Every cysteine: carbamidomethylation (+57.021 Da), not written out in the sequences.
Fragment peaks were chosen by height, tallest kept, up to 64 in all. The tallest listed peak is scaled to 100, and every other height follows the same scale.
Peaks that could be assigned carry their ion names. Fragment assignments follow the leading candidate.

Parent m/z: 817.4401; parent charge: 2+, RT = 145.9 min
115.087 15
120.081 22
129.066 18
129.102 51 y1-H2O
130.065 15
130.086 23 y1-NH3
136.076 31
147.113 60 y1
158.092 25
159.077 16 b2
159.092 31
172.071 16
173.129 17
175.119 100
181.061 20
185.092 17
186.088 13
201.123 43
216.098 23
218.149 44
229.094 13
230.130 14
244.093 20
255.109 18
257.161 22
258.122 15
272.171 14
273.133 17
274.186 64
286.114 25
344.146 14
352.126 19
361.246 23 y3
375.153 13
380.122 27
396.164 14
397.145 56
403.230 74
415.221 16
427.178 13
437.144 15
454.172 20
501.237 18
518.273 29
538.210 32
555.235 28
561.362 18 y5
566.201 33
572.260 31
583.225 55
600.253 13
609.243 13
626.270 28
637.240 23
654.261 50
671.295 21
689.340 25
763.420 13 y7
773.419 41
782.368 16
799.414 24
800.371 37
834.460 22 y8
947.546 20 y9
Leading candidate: GTTNEALLASDTVTLK
Confidence in the match: fairly confident, 85%
Lower-ranked matches: something else [doubtful, 15%]
Precursor mass error: +5.3 ppm | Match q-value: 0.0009 | Observed mass: 1632.866 Da | Peptide ends: one end was not made by the enzyme

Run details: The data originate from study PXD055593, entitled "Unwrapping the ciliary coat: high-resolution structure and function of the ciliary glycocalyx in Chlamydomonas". Sample species: Chlamydomonas reinhardtii. Sample details: strain: M32; genotype: wild type; material: isolated cilia. Cleaved with trypsin. Acquisition details: instrument Q Exactive HF, fragmentation HCD.